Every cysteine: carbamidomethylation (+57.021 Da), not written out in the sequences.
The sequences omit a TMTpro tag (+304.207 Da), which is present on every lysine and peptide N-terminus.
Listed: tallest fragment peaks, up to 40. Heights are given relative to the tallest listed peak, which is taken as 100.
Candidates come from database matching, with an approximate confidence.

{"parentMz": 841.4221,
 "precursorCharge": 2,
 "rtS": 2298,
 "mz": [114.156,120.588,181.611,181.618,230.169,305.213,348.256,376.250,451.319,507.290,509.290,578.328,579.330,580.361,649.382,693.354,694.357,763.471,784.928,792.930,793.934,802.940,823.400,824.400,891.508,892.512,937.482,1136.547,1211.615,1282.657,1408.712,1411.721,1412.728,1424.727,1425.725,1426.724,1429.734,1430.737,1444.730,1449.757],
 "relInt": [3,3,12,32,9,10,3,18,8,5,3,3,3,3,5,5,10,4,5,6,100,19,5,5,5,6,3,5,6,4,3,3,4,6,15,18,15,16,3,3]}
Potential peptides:
1. AMADELS[+79.9663]EK | 0.90
Chemical formula: C56[13C]14H119N12[15N]4O26PS | Calculated mass: 1680.8291 Da | Error: +0.3 ppm | Protein's organism: Homo sapiens | Stretches of unproven order: E5-S7
Peak identities:
b1: 376.25
intact tag: 305.21
y1: 451.32
b4: 693.35
y3-H3PO4: 649.38
b2: 507.29
y5-H3PO4: 891.51
y2: 580.36
a1: 348.26
b3: 578.33

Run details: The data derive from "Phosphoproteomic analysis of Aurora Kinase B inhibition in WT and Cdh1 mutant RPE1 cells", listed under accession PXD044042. Sample from Homo sapiens. Sample conditions: strain: RPE1; material: cells; tmt mix: wild type and Cdh1 mutant, barasertib and untreated. Enzyme used for proteolysis: trypsin. Spectra were recorded on Orbitrap Eclipse using HCD fragmentation.